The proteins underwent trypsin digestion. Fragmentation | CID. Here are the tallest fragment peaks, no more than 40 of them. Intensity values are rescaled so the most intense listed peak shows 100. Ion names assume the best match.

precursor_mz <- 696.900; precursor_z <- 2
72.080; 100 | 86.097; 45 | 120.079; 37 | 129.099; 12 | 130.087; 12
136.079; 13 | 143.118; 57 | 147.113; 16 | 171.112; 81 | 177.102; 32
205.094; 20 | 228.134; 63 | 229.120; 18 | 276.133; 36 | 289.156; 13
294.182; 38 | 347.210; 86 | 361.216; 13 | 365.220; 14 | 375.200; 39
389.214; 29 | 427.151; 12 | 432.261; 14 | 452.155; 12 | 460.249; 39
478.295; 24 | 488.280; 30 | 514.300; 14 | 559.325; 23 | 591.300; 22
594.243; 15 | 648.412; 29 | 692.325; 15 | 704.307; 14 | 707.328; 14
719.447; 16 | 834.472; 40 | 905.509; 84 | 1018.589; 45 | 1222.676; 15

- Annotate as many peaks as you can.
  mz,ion
147.11,y1
294.18,y2
365.22,y3
478.30,y4
648.41,y6
719.45,y7
834.47,y8
905.51,y9
1018.59,y10
1222.68,y12
171.11,b2
228.13,b3
375.20,b4
488.28,b5
559.33,b6
130.09,y1-NH3
347.21,y3-H2O
143.12,a2
276.13,internal AGF
72.08,V immonium
86.10,L/I immonium
120.08,F immonium

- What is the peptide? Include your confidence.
  VAGFLADAGILAFK
Confidence: high
Other candidates: n/a